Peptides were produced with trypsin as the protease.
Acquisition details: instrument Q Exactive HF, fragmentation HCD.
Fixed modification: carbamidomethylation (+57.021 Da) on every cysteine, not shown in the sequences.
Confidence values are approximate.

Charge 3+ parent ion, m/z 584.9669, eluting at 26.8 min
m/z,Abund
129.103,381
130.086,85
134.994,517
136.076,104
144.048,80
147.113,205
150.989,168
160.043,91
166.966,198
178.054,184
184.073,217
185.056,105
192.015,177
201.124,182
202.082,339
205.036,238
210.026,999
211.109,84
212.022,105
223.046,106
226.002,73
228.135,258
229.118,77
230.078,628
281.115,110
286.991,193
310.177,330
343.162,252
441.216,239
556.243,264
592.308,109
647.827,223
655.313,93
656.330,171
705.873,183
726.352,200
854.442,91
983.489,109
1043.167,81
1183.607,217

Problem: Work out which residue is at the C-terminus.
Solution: Lysine (K)

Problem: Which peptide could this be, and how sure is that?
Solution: NDIVQSLEKAVDMYK, probability 99%

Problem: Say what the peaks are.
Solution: y1 147.113; y2 310.177; y3 441.216; y4 556.243; y5 655.313; y6 726.352; y7 854.442; y8 983.489; y10 1183.607; y10 2+ 592.308; y11 2+ 656.330; y12 2+ 705.873; b2 230.078; b3 343.162; y1-H2O 129.103; y1-NH3 130.086; a2 202.082; SL internal 201.124; VQ internal 228.135; DI internal 229.118; immonium Y 136.076

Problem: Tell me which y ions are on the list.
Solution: y1, y2, y3, y4, y5, y6, y7, y8, y10, y11 and y12.

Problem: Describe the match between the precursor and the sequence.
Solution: The error is +1.4 ppm, given a calculated m/z of 584.9661.

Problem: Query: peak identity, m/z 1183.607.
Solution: That peak, m/z 1183.607, is y10: the last 10 residues (SLEKAVDMYK), charge 1+.

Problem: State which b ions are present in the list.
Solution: b2 and b3.